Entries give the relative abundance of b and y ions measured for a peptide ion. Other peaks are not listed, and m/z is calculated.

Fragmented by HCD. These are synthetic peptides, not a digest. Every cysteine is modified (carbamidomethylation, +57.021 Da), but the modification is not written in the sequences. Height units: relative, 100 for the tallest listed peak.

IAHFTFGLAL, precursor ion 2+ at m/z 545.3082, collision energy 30
(132.10,100) (y1)
(185.13,9) (b2)
(203.14,88) (y2)
(387.70,5) (b7(2+))
(444.24,4) (b8(2+))
(570.30,22) (b5)
(717.37,14) (b6)
(774.39,81) (b7)
(887.48,92) (b8)
(958.51,46) (b9)

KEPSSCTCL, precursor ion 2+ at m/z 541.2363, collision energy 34
(132.10,79) (y1)
(258.14,29) (b2)
(292.13,100) (y2)
(355.20,4) (b3)
(393.18,18) (y3)
(395.67,10) (b7(2+))
(442.23,10) (b4)
(529.26,28) (b5)
(553.21,10) (y4)
(640.24,4) (y5)
(689.29,40) (b6)
(790.34,63) (b7)
(824.33,51) (y7)
(950.37,38) (b8)

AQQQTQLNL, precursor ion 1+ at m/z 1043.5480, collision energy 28
(200.10,27) (b2)
(246.14,10) (y2)
(328.16,54) (b3)
(359.23,14) (y3)
(456.22,63) (b4)
(487.29,18) (y4)
(557.27,79) (b5)
(588.34,24) (y5)
(685.33,65) (b6)
(716.39,12) (y6)
(798.41,100) (b7)
(844.45,15) (y7)
(912.45,21) (b8)